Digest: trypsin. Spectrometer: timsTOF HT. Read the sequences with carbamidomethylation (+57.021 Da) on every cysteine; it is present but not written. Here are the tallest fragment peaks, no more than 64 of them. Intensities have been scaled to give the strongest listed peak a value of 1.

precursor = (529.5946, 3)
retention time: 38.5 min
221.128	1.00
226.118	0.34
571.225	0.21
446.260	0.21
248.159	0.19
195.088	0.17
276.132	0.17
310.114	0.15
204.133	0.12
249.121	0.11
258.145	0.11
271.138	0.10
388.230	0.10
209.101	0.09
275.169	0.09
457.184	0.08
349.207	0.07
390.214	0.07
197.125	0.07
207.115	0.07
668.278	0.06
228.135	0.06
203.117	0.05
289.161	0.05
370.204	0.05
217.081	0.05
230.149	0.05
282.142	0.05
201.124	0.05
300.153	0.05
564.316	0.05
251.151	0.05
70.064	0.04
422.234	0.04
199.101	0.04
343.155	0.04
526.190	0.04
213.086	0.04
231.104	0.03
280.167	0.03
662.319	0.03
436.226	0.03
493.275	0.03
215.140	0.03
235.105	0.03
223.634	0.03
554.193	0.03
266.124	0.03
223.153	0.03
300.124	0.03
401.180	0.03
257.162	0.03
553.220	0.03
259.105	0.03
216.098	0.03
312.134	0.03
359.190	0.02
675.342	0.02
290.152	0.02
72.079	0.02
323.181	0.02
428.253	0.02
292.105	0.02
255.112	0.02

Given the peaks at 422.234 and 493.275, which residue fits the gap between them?
Difference 71.041, in line with alanine (A) (residue mass 71.037).

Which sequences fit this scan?
- GHDFNPQVQAAFQK	99%

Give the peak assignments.
* 571.225 = b5
* 195.088 = b2
* 310.114 = b3
* 258.145 = y2-NH3
* 271.138 = internal QAA
* 275.169 = y2
* 457.184 = b4
* 668.278 = b6
* 564.316 = y5
* 70.064 = imm P
* 422.234 = y3
* 493.275 = y4
* 554.193 = b5-NH3
* 257.162 = y2-H2O
* 553.220 = b5-H2O
* 675.342 = y6-NH3
* 72.079 = imm V
* 292.105 = b3-H2O

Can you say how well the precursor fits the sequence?
The calculated value is m/z 529.5952, and the resulting error is -1.1 ppm.

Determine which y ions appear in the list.
y2, y3, y4 and y5.